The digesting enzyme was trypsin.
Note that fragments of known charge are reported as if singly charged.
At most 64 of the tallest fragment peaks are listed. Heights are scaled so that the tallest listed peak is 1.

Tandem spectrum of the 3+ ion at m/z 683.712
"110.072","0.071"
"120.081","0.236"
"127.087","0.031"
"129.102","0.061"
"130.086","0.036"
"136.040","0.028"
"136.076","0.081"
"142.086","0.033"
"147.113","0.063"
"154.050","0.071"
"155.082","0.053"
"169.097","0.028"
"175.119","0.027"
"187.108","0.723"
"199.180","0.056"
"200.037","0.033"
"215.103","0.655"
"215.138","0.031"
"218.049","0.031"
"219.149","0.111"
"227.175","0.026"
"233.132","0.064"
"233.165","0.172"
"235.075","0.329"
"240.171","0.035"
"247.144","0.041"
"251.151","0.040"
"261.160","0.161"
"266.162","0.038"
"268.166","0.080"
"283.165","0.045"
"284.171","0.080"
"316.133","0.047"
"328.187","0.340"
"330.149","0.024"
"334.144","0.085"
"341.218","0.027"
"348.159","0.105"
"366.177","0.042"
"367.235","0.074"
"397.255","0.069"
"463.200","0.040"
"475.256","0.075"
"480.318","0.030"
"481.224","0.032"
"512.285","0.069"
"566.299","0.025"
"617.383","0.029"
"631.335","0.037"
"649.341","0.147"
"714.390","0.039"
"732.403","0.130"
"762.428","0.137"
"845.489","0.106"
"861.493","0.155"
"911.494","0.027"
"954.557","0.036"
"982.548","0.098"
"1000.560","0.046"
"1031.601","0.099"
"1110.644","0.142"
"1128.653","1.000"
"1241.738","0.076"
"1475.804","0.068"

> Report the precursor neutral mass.
2048.114 Da, which is the difference m/z − 1.00728 multiplied by 3.

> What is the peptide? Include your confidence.
DVLFVSM[Oxidation]LPGIVIHDLHK 99%

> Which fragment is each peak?
y1 = 147.113 | y2 = 284.171 | y3 = 397.255 | y4 = 512.285 | y5 = 649.341 | y6 = 762.428 | y7 = 861.493 | y9 = 1031.601 | y10 = 1128.653 | y11 = 1241.738 | y13 = 1475.804 | b2 = 215.103 | b3 = 328.187 | b4 = 475.256 | y1-H2O = 129.102 | y1-NH3 = 130.086 | y2-H2O = 266.162 | y5-H2O = 631.335 | y10-H2O = 1110.644 | a2 = 187.108 | internal-PG-CO = 127.087 | internal-PG = 155.082 | internal-FV-CO = 219.149 | internal-LF-CO = 233.165 | internal-SM[Oxidation] = 235.075 | internal-FV = 247.144 | internal-IH = 251.151 | internal-LF = 261.160 | internal-LPG = 268.166 | internal-VSM[Oxidation]-H2O = 316.133 | internal-SM[Oxidation]L-H2O = 330.149 | internal-VSM[Oxidation] = 334.144 | internal-SM[Oxidation]L = 348.159 | internal-IHD = 366.177 | internal-PGIV = 367.235 | internal-PGIVI = 480.318 | immonium H = 110.072 | immonium F = 120.081